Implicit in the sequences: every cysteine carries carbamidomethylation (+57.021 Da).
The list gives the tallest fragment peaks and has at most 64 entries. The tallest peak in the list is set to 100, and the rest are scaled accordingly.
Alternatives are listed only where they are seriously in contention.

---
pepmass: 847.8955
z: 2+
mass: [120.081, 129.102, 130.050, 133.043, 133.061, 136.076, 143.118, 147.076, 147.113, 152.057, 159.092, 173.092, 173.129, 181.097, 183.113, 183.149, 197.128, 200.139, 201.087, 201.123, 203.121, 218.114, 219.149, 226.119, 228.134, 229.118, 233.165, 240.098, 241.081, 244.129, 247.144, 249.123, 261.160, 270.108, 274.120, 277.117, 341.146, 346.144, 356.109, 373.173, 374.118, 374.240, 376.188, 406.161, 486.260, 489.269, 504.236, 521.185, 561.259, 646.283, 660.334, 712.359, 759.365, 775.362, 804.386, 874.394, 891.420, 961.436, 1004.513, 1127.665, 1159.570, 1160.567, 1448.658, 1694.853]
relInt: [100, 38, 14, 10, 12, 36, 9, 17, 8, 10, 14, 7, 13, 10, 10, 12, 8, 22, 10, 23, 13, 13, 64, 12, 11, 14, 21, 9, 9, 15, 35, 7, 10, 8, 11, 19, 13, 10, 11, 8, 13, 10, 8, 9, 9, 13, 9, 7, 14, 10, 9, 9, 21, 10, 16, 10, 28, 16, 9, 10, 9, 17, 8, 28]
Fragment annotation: imm(F) at 120.081; y1 at 133.061; imm(W) at 159.092; a2 at 219.149; y2-H2O at 228.134; y2-NH3 at 229.118; b2 at 247.144; int EED-H2O at 356.109; int EDK at 373.173; int EED at 374.118; y3 at 374.240; b3 at 376.188; int FEE at 406.161; int EDKL at 486.260; y4 at 489.269; b7 at 804.386; y7-NH3 at 874.394; b8 at 891.420; y8 at 1004.513; y12 at 1448.658
Matches:
  VFEEDALSWEDKLN - confident, 99%
Modifications: none; Elemental formula: C76H111N17O27; Precursor error: -4.2 ppm; Explained intensity: 40%; Cleavages seen: 8 of 13; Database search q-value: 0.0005; From protein: Cytoplasmic dynein 1 heavy chain 1 (Dync1h1, Q9JHU4); Residues: 1513-1526; Protein's organism: Mus musculus; Order not shown by the fragments: V1-F2, E4-A6, W9-E10, K12-L13

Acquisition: Species of origin: Mus musculus. Cleavage enzyme: trypsin. Instrument of acquisition: timsTOF. Multiply charged fragments may be listed at their singly charged m/z, since the data were charge-deconvoluted.